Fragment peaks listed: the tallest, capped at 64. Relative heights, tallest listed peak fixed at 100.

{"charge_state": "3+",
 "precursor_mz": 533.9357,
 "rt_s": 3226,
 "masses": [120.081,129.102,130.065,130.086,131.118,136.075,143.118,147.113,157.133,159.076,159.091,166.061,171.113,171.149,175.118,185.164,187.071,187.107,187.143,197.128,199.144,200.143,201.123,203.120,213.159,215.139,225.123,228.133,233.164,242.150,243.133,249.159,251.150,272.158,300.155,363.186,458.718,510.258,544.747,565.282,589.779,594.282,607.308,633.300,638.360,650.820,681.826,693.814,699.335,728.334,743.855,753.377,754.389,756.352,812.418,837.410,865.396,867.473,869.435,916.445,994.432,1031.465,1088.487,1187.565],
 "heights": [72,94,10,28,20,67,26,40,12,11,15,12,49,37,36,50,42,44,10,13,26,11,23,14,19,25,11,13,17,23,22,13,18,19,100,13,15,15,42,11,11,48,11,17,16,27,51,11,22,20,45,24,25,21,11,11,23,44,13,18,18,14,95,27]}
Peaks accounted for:
mz,ion
147.113,y1+
363.186,y3+
510.258,y4+
753.377,y6+
916.445,y7+
1031.465,y8+
1088.487,y9+
544.747,y9++
1187.565,y10+
594.282,y10++
650.820,y11++
743.855,y13++
171.113,b2+
300.155,b3+
129.102,y1-H2O+
130.086,y1-NH3+
143.118,a2+
272.158,a3+
159.076,internal-GE-CO
185.164,internal-LV-CO
187.071,internal-GE
213.159,internal-LV
215.139,internal-EL-CO
225.123,internal-EL-H2O
243.133,internal-EL
120.081,immonium F
136.075,immonium Y
Peptide candidates:
1. IGELVGDYDKFSEK	near certain, 99%
Mods: none
Monoisotopic mass: 1598.7828 Da
Matched intensity: 59%
Observed mass: 1598.785 Da
Stretches of unproven order: D9-K10, S12-E13

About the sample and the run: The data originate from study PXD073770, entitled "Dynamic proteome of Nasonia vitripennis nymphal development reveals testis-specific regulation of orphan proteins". Derived from Nasonia vitripennis. For digestion, trypsin was used. The instrument in this experiment was Q Exactive HF.